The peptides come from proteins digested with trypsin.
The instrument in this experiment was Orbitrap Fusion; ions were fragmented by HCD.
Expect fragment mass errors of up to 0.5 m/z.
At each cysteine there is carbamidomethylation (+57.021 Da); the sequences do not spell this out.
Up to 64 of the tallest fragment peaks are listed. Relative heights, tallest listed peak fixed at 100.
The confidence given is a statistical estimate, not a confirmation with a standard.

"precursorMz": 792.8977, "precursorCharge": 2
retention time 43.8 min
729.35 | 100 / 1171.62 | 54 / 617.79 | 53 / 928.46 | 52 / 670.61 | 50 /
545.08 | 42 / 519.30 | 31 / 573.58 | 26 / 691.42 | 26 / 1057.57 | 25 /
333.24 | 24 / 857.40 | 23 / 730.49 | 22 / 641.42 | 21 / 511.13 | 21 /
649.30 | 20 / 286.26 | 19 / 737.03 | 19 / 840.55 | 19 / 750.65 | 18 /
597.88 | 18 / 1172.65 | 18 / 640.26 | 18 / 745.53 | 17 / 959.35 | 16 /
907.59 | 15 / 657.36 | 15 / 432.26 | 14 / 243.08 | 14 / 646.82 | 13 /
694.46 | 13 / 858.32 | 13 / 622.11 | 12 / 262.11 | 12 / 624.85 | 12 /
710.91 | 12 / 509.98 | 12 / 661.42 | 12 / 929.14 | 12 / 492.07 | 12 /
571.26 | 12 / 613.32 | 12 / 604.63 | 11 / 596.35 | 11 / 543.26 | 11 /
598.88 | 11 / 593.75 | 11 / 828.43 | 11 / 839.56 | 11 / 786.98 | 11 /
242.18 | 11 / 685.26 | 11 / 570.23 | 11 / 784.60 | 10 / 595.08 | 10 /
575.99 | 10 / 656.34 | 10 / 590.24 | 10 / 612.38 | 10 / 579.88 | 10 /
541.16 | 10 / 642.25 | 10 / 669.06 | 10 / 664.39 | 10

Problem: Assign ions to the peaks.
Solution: 262.11 y2 +DK, 333.24 y3 +A, 432.26 y4 +V, 519.30 y5 +S, 729.35 y7 +PI, 857.40 y8 +Q, 928.46 y9 +A, 1057.57 y10 +E, 1171.62 y11 +N, 286.26 b3 +DGL, 657.36 b6 +QNE, 511.13 b5-NH3, 640.26 b6-NH3, 730.49 y7 13C, 858.32 y8 13C, 1172.65 y11 13C

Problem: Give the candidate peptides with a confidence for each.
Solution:
#1 DGLQNEAQPISVADK [0.99]

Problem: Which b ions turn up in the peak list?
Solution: b3 and b6.